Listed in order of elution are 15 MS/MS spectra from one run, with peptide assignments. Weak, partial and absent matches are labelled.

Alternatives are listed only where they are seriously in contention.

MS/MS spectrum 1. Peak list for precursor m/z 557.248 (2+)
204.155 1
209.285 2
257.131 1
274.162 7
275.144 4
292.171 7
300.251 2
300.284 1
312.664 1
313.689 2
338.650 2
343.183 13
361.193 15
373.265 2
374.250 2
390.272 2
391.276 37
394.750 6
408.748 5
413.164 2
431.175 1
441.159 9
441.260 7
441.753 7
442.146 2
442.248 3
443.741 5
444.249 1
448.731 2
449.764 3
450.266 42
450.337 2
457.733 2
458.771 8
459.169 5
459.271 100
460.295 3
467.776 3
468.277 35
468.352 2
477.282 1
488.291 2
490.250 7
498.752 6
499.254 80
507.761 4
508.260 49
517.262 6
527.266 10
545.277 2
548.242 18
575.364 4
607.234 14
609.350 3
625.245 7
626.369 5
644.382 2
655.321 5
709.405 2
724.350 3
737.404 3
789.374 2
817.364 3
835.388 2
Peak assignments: 274.162 = b2-H2O | 275.144 = b2-NH3 | 292.171 = b2 | 361.193 = b3-H3PO4 | 373.265 = y3-H2O | 374.250 = y3-NH3 | 391.276 = y3 | 431.175 = a3 | 441.159 = b3-H2O | 442.146 = b3-NH3 | 443.741 = y7-H3PO4^2 | 459.169 = b3 | 460.295 = y4-H3PO4 | 508.260 = parent-H3PO4^2 | 548.242 = parent-H2O^2 | 625.245 = b5-H3PO4 | 655.321 = y5 | 724.350 = y6-H3PO4 | 835.388 = b7-H3PO4
Match: ER[Label:13C(6)]S[Phospho]PS[Phospho]PLR[Label:13C(6)]
Conf.: 99%
Modifications: a heavy SILAC label on R2, phosphorylation on S3, phosphorylation on S5 and a heavy SILAC label on R8
Formula: C27[13C]12H70N14O19P2
Matched intensity: 31%
Protein match: Calcium-regulated heat-stable protein 1 (CARHSP1, Q9Y2V2)

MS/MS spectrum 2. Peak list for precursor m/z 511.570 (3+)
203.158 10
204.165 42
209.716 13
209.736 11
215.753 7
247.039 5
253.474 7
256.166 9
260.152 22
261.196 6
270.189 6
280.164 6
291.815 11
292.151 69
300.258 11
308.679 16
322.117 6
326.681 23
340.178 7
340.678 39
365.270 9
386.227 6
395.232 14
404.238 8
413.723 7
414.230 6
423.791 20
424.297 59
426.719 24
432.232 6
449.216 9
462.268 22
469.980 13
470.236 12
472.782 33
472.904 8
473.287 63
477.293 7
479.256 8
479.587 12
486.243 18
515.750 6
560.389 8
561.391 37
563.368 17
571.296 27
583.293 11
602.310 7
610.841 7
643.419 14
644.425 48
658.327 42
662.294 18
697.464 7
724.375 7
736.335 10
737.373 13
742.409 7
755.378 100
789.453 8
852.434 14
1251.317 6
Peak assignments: 270.189 = b2 | 292.151 = b5-H3PO4^2 | 340.678 = b6-H3PO4^2 | 426.719 = y8^2 | 486.243 = b4-H3PO4 | 571.296 = y5 | 583.293 = b5-H3PO4 | 658.327 = y6 | 737.373 = y7-H2O | 755.378 = y7 | 852.434 = y8
Match: HK[Label:2H(4)]M[Oxidation]S[Phospho]PPPSGFGER[Label:13C(6)]
Conf.: 99%
Modifications: a SILAC label on K2, oxidation on M3, phosphorylation on S4 and a heavy SILAC label on R13
Formula: C56[13C]6H92[2H]4N19O22PS
Matched intensity: 33%
Protein match: Isoform 2 of Ribonucleoprotein PTB-binding 1 (RAVER1, Q8IY67-2)

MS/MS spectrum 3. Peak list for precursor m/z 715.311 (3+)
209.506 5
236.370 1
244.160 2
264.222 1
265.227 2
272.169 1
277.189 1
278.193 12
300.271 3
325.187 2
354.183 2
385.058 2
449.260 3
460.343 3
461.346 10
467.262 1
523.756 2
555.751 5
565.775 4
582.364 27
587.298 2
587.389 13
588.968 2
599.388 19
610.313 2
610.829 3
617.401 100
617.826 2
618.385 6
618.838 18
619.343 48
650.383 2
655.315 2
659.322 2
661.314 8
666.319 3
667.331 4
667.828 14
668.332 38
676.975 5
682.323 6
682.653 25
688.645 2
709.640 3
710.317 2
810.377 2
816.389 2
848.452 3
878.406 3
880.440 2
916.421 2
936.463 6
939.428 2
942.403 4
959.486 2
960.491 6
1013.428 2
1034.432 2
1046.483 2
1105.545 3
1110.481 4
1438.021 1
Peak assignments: 385.058 = b3 | 555.751 = y10^2 | 587.298 = y15^3 | 682.653 = parent-H3PO4^3 | 709.640 = parent-NH3^3 | 810.377 = b15-H3PO4^2 | 878.406 = y8-CH4SO | 880.440 = y15^2 | 936.463 = b8-H3PO4 | 942.403 = y8 | 1013.428 = y9 | 1034.432 = b8 | 1110.481 = y10
Match: C[Carbamidomethyl]GS[Phospho]PR[Label:13C(6)]EEK[Label:2H(4)]PAGEEAEM[Oxidation]EK[Label:2H(4)]
Conf.: 75%

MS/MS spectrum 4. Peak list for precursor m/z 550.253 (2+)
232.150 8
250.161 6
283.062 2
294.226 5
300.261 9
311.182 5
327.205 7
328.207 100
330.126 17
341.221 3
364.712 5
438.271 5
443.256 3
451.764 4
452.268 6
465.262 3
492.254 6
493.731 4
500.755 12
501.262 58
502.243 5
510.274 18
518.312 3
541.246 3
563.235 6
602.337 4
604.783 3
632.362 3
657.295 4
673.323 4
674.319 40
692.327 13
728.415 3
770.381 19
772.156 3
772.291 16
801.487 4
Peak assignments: 232.150 = b2-H3PO4 | 311.182 = y2-NH3 | 328.207 = y2 | 330.126 = b2 | 501.262 = parent-H3PO4^2 | 541.246 = parent-H2O^2 | 673.323 = y5 | 674.319 = b6-H3PO4 | 770.381 = y6 | 772.291 = b6
Match: R[Label:13C(6)]S[Phospho]PTEDFR[Label:13C(6)]
Conf.: 35%

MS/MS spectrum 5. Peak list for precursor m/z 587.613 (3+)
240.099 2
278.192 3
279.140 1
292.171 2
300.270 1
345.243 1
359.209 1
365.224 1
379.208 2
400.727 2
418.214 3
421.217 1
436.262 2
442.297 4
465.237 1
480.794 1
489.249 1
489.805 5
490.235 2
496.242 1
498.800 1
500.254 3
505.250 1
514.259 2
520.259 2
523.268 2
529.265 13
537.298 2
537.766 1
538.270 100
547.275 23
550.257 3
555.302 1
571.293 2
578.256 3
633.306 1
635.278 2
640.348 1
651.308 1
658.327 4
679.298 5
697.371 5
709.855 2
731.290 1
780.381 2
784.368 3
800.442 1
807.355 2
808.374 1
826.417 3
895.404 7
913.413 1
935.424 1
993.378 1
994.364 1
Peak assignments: 278.192 = y2 | 292.171 = b2 | 365.224 = y3 | 421.217 = b3 | 436.262 = y4 | 550.257 = b4 | 640.348 = y6 | 651.308 = a5 | 679.298 = b5 | 697.371 = y7 | 807.355 = b6 | 826.417 = y8 | 935.424 = b7
Match: R[Label:13C(6)]EEEEQQEGGFASPR[Label:13C(6)]
Conf.: 90%
Modifications: a heavy SILAC label on R1 and a heavy SILAC label on R15
Formula: C59[13C]12H109N23O29
Matched intensity: 13%
Protein match: E3 ubiquitin-protein ligase UHRF1 (UHRF1, Q96T88)

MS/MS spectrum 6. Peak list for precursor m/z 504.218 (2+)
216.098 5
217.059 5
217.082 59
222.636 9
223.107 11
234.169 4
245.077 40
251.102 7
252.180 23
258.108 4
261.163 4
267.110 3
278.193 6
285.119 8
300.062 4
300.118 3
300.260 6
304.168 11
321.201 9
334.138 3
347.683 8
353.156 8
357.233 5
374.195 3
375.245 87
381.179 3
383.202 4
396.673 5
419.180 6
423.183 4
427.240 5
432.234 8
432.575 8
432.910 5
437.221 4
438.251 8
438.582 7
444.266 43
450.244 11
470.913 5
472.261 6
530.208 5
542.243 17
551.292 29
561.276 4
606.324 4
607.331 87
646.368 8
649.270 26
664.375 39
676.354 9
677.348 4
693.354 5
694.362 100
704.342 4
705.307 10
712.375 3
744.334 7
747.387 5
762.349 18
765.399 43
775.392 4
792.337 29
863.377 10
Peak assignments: 216.098 = b3 | 222.636 = y4-H3PO4^2 | 223.107 = int SY-CO | 251.102 = int SY | 261.163 = y2-NH3 | 278.193 = y2 | 285.119 = b4-H2O | 304.168 = y5-H3PO4^2 | 347.683 = y6-H3PO4^2 | 353.156 = y5^2 | 357.233 = y3-H2O | 375.245 = y3 | 383.202 = y7-H3PO4^2 | 396.673 = y6^2 | 423.183 = y7-H2O^2 | 444.266 = y4-H3PO4 | 542.243 = y4 | 607.331 = y5-H3PO4 | 694.362 = y6-H3PO4 | 705.307 = y5 | 765.399 = y7-H3PO4 | 792.337 = y6 | 863.377 = y7
Match: GSASYS[Phospho]PPR[Label:13C(6)]
Conf.: 99%
Modifications: phosphorylation on S6 and a heavy SILAC label on R9
Formula: C33[13C]6H61N12O17P
Matched intensity: 56%
Protein match: Protein POLR1D, isoform 2 (POLR1D, P0DPB5)

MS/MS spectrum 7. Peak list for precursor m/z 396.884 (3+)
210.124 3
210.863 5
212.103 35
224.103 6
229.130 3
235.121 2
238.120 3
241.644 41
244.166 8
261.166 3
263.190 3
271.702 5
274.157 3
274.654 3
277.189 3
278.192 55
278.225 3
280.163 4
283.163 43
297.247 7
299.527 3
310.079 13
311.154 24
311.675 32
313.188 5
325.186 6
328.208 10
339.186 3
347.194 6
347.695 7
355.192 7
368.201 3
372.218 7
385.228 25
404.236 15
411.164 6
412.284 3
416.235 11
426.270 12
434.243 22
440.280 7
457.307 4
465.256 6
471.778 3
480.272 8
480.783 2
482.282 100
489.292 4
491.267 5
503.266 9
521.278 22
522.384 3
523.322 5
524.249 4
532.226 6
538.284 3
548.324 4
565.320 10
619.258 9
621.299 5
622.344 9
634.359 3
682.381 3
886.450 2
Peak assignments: 261.166 = y2-NH3 | 277.189 = b5-NH3^2 | 278.192 = y2 | 325.186 = int PNL | 434.243 = y4-H3PO4 | 440.280 = b4-NH3 | 457.307 = b4 | 489.292 = y9-H3PO4^2 | 521.278 = y5-H3PO4 | 532.226 = y4 | 538.284 = y9^2 | 619.258 = y5 | 634.359 = y6-H3PO4
Match: IK[Label:2H(4)]PNLSSS[Phospho]PR[Label:13C(6)]
Conf.: 75%
Alternatives: IK[Label:2H(4)]PNLSS[Phospho]SPR[Label:13C(6)] (prob. 25%)
The fragments leave the site open.
Protein match: Isoform 3 of Ligand-dependent corepressor (LCOR, Q96JN0-3)

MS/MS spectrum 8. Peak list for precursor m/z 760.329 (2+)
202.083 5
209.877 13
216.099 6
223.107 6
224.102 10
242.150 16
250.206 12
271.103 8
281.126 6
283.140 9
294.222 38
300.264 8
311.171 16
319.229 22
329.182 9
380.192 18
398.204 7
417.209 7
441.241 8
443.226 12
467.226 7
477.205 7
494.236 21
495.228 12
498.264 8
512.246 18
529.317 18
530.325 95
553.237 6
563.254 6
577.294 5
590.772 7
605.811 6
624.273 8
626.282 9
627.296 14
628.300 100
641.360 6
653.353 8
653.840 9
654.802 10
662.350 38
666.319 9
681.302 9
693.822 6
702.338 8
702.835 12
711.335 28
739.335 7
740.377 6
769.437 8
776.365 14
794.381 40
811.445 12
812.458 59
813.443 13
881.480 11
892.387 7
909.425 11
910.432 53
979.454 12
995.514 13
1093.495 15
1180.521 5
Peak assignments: 202.083 = int SN | 216.099 = int GAS | 242.150 = b3 | 250.206 = y2 | 283.140 = int PGQ | 311.171 = b4-H2O | 319.229 = y3-H3PO4 | 329.182 = b4 | 380.192 = int PGQP | 417.209 = y3 | 443.226 = b5 | 494.236 = int PGQPN | 512.246 = b6-H3PO4 | 530.325 = y5-H3PO4 | 590.772 = y11-H3PO4^2 | 626.282 = y12-H3PO4^2 | 628.300 = y5 | 654.802 = y13-H3PO4^2 | 666.319 = b8-H3PO4 | 711.335 = parent-H3PO4^2 | 739.335 = y6-NH3 | 794.381 = b9-H3PO4 | 812.458 = y8-H3PO4 | 910.432 = y8 | 979.454 = y9-H3PO4 | 1093.495 = y10-H3PO4 | 1180.521 = y11-H3PO4
Match: LGASNS[Phospho]PGQPNS[Phospho]VK[Label:2H(4)]
Conf.: 99%
Modifications: phosphorylation on S6, phosphorylation on S12 and a SILAC label on K14
Formula: C56H92[2H]4N18O27P2
Matched intensity: 61%
Protein match: RNA-binding protein 25 (RBM25, P49756)

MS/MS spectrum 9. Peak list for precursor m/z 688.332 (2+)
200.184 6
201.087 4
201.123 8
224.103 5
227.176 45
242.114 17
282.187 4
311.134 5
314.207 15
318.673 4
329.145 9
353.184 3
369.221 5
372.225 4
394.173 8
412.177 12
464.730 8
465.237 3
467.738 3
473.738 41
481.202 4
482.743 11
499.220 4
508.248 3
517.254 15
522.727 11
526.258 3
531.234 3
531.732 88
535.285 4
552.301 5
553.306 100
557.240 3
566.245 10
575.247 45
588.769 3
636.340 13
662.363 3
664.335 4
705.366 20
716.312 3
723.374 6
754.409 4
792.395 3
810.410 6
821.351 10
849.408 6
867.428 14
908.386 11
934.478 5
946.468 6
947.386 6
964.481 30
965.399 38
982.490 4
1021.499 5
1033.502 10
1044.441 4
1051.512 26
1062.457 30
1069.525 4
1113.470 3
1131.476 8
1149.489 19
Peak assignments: 201.123 = int IS | 224.103 = int SPG-H2O | 227.176 = b2 | 242.114 = int SPG | 282.187 = y2 | 314.207 = b3 | 318.673 = y6-H3PO4^2 | 329.145 = int SPGS | 369.221 = y3 | 482.743 = y10-H3PO4^2 | 522.727 = y10-H2O^2 | 526.258 = y11-H3PO4^2 | 531.732 = y10^2 | 553.306 = y5 | 566.245 = y11-H2O^2 | 575.247 = y11^2 | 636.340 = y6-H3PO4 | 716.312 = y6-H2O | 723.374 = y7-H3PO4 | 810.410 = y8-H3PO4 | 821.351 = y7 | 867.428 = y9-H3PO4 | 908.386 = y8 | 947.386 = y9-H2O | 964.481 = y10-H3PO4 | 965.399 = y9 | 1044.441 = y10-H2O | 1051.512 = y11-H3PO4 | 1062.457 = y10 | 1131.476 = y11-H2O | 1149.489 = y11
Match: IISPGSST[Phospho]PSSTR[Label:13C(6)]
Conf.: 98%
Modifications: phosphorylation on T8 and a heavy SILAC label on R13
Formula: C47[13C]6H93N16O24P
Matched intensity: 74%
Protein match: Regulation of nuclear pre-mRNA domain-containing protein 2 (RPRD2, Q5VT52)

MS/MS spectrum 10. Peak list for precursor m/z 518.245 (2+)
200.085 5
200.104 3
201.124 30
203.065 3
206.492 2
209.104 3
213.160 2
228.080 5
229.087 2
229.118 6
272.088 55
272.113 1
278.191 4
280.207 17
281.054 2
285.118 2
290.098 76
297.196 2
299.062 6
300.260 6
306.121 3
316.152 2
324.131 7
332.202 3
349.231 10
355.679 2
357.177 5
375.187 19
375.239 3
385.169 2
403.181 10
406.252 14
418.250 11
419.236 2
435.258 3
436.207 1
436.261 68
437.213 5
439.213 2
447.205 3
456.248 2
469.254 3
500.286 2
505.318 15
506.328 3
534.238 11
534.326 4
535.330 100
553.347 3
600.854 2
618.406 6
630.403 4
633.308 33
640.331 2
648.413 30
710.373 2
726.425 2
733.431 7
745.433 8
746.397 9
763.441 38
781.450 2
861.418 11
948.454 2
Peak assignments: 201.124 = int DI-CO | 203.065 = int SD | 213.160 = int IV | 229.118 = int DI | 272.088 = b3-H2O | 280.207 = y2 | 290.098 = b3 | 316.152 = int SDI | 349.231 = y3-H3PO4 | 375.187 = a4 | 385.169 = b4-H2O | 403.181 = b4 | 436.261 = y4-H3PO4 | 447.205 = y3 | 469.254 = parent-H3PO4^2 | 534.238 = y4 | 535.330 = y5-H3PO4 | 633.308 = y5 | 648.413 = y6-H3PO4 | 746.397 = y6 | 763.441 = y7-H3PO4 | 861.418 = y7 | 948.454 = y8
Match: SSDIVSS[Phospho]VR[Label:13C(6)]
Conf.: 99%
Modifications: phosphorylation on S7 and a heavy SILAC label on R9
Formula: C32[13C]6H69N12O19P
Matched intensity: 76%
Protein match: GTPase-activating protein and VPS9 domain-containing protein 1 (GAPVD1, Q14C86)

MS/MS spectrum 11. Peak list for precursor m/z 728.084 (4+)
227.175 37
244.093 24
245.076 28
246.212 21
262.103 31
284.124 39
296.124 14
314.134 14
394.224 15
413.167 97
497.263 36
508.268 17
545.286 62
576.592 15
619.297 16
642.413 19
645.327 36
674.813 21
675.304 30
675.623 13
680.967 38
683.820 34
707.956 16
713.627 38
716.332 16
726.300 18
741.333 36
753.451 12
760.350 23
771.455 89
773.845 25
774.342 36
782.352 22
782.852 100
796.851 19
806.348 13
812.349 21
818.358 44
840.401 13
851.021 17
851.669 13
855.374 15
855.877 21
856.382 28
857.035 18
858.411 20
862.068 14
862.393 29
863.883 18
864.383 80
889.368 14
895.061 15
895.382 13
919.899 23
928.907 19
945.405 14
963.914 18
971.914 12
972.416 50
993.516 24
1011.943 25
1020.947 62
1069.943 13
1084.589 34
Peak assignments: 227.175 = b2 | 244.093 = y2-H2O | 245.076 = y2-NH3 | 246.212 = int LK[Label:2H(4)] | 262.103 = y2 | 284.124 = int PGE | 296.124 = int EPS-H2O | 314.134 = int EPS | 394.224 = y3 | 413.167 = int PGEE | 497.263 = y8^2 | 508.268 = y4 | 619.297 = y10^2 | 642.413 = b6 | 645.327 = y5 | 674.813 = y11-H2O^2 | 675.304 = y11-NH3^2 | 683.820 = y11^2 | 713.627 = y17^3 | 741.333 = y12^2 | 753.451 = b7-H2O | 760.350 = y6 | 771.455 = b7 | 782.852 = y13-H3PO4^2 | 851.021 = y21^3 | 864.383 = y14-H3PO4^2 | 895.061 = y22^3 | 928.907 = y15-H3PO4^2 | 972.416 = y16-H3PO4^2 | 993.516 = y8 | 1020.947 = y17-H3PO4^2 | 1069.943 = y17^2 | 1084.589 = b10
Match: LLK[Label:2H(4)]PGEEPSEYT[Phospho]DEEDTK[Label:2H(4)]DHNK[Label:2H(4)]QD
Conf.: 99%
Modifications: a SILAC label on K3, phosphorylation on T12, a SILAC label on K18 and a SILAC label on K22
Formula: C118H170[2H]12N31O52P
Matched intensity: 63%
Protein match: Membrane-associated progesterone receptor component 2 (PGRMC2, O15173)

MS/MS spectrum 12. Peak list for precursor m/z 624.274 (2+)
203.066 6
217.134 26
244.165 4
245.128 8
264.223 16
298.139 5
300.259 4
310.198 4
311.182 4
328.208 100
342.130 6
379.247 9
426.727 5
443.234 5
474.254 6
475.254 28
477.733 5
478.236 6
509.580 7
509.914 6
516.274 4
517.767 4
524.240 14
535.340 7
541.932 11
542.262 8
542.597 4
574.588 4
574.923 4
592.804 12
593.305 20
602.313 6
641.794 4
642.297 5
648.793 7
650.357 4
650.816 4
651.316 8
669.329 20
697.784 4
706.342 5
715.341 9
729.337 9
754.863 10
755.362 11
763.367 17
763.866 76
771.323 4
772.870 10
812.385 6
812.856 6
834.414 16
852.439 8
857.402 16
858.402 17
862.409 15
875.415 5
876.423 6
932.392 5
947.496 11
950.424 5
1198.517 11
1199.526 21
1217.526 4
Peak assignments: 203.066 = b2 | 264.223 = y2 | 298.139 = b3-H2O | 379.247 = y3 | 474.254 = y9-H3PO4^2 | 517.767 = y10-H3PO4^2 | 535.340 = y5 | 650.357 = y6 | 771.323 = b8-H3PO4 | 834.414 = y8-H3PO4 | 932.392 = y8 | 947.496 = y9-H3PO4
Match: DSLS[Phospho]DDGVDLK[Label:2H(4)]
Conf.: 90%
Modifications: phosphorylation on S4 and a SILAC label on K11
Formula: C47H75[2H]4N12O25P
Matched intensity: 13%
Protein match: Tyrosine-protein kinase Lyn (LYN, P07948)

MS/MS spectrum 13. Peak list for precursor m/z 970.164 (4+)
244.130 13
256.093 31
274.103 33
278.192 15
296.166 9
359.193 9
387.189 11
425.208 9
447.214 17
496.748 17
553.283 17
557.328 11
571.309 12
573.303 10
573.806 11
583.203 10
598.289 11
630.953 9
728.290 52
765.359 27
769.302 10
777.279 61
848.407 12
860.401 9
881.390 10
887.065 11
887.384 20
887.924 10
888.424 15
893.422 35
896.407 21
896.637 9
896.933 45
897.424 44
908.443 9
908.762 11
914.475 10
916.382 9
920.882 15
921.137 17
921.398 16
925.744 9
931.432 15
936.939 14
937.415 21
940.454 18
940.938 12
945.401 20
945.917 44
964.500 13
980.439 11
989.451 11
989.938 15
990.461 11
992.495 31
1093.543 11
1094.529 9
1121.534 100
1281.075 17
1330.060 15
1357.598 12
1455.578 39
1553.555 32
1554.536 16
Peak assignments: 296.166 = y2 | 425.208 = y3 | 447.214 = b7^2 | 496.748 = b8^2 | 553.283 = b4 | 557.328 = y4 | 630.953 = y16^3 | 765.359 = b6 | 848.407 = y15-H3PO4^2 | 893.422 = b7 | 896.933 = y16-H3PO4^2 | 914.475 = y7 | 937.415 = y16-NH3^2 | 945.917 = y16^2 | 964.500 = a8 | 980.439 = y17-H3PO4^2 | 992.495 = b8 | 1093.543 = a9 | 1121.534 = b9 | 1330.060 = y24-H3PO4^2
Match: FR[Label:13C(6)]ENPDQVEPEDGSDVS[Phospho]PGPNS[Phospho]EDSIEEVK[Label:2H(4)]EDR[Label:13C(6)]
Conf.: 30%
Alternatives: FR[Label:13C(6)]ENPDQVEPEDGS[Phospho]DVSPGPNS[Phospho]EDSIEEVK[Label:2H(4)]EDR[Label:13C(6)] (prob. 25%); FR[Label:13C(6)]ENPDQVEPEDGSDVS[Phospho]PGPNSEDS[Phospho]IEEVK[Label:2H(4)]EDR[Label:13C(6)] (prob. 20%); FR[Label:13C(6)]ENPDQVEPEDGS[Phospho]DVSPGPNSEDS[Phospho]IEEVK[Label:2H(4)]EDR[Label:13C(6)] (prob. 15%)
The fragments leave the site open.
Protein match: Isoform 3 of Ligand-dependent corepressor (LCOR, Q96JN0-3)

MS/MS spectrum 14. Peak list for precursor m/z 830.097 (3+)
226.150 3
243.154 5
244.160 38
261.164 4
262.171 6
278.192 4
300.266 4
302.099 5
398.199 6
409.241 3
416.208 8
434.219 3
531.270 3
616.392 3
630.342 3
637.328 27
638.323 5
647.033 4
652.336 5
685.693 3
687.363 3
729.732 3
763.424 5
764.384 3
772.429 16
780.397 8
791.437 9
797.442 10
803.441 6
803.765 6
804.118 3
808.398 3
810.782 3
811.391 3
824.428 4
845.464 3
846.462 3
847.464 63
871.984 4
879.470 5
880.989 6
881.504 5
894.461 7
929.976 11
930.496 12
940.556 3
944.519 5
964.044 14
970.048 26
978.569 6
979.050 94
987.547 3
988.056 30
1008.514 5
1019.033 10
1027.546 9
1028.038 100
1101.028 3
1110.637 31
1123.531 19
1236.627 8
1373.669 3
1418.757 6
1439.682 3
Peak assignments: 244.160 = int EK[Label:2H(4)]-H2O | 261.164 = y2-NH3 | 262.171 = int EK[Label:2H(4)] | 278.192 = y2 | 302.099 = b3 | 416.208 = b4-H2O | 434.219 = b4 | 531.270 = b5 | 616.392 = int PVASVR[Label:13C(6)] | 630.342 = b6 | 637.328 = y5 | 729.732 = y19^3 | 772.429 = b15-H3PO4^2 | 797.442 = parent-H3PO4^3 | 824.428 = parent-NH3^3 | 845.464 = y15-H3PO4^2 | 847.464 = y7 | 880.989 = y16-H3PO4^2 | 894.461 = y15^2 | 929.976 = y16^2 | 930.496 = y8-H3PO4 | 979.050 = y18-H3PO4^2 | 1019.033 = y18-H2O^2 | 1028.038 = y18^2 | 1439.682 = y12
Match: GDEK[Label:2H(4)]PVASVR[Label:13C(6)]PVQST[Phospho]PIPMMPR[Label:13C(6)]
Conf.: 80%
Alternatives: GDEK[Label:2H(4)]PVASVR[Label:13C(6)]PVQS[Phospho]TPIPMMPR[Label:13C(6)] (prob. 10%)
The fragments leave the site open.
Protein match: Helicase ARIP4 (RAD54L2, Q9Y4B4)

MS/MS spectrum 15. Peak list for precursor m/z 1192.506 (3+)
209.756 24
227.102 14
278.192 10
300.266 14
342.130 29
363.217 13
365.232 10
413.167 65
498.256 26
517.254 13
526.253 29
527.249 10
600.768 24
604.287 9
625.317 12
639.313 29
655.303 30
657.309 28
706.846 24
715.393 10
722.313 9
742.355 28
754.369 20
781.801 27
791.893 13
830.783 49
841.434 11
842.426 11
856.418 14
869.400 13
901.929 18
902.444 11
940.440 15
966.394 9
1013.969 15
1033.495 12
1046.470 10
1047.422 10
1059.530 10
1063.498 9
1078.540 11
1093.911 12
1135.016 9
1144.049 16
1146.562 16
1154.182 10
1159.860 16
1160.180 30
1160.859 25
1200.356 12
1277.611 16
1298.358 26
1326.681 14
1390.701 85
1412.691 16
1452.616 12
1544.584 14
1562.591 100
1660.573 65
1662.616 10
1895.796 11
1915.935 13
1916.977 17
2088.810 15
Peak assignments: 342.130 = int PED | 363.217 = y3 | 413.167 = int PEDA | 526.253 = int PEDAI | 639.313 = b12^2 | 722.313 = y6 | 781.801 = y14-H3PO4^2 | 830.783 = y14^2 | 901.929 = b17^2 | 966.394 = y8 | 1159.860 = parent-H3PO4^3 | 1277.611 = b12 | 1390.701 = b13 | 1562.591 = y14-H3PO4 | 1660.573 = y14 | 1915.935 = b18
Match: MLPHAPGVQM[Oxidation]QAIPEDAIPEES[Phospho]GDEDEDDPDK[Label:2H(4)]
Conf.: 55%

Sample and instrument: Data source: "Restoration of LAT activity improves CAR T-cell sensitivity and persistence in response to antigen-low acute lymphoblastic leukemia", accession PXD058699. In terms of species, the sample is from Homo sapiens. SDS/TCEP lysis, SP3 digestion with Lys-C/trypsin, TiO2 then Fe-NTA phosphopeptide enrichment, high-pH C18 fractionation into 12 concatenated fractions; SILAC (light/medium/heavy) analysed on Q Exactive HF-X. Proteins were proteolysed with trypsin. Fragmentation was carried out by HCD, with Q Exactive HF-X as the instrument.